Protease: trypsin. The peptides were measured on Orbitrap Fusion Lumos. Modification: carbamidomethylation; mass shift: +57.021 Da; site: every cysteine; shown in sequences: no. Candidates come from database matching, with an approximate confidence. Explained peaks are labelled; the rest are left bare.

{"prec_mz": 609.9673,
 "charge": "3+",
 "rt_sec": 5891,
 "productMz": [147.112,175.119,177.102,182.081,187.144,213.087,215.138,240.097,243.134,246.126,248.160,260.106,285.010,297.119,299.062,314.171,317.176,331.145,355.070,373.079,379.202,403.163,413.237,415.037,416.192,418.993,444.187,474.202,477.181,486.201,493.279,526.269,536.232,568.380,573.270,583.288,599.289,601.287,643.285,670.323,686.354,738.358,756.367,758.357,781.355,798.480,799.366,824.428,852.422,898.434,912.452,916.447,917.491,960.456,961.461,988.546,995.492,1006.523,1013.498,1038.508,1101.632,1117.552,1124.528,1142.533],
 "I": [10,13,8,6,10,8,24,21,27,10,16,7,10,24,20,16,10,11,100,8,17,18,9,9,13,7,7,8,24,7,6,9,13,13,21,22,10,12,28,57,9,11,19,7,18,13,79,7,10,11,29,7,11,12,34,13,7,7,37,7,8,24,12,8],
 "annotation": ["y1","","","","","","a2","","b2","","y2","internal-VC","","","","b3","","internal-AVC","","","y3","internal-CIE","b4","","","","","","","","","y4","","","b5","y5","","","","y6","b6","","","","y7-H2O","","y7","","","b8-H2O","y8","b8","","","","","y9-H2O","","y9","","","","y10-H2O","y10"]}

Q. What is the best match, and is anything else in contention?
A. LEAVCIETIESGFMTK (confident)

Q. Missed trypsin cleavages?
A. None were missed.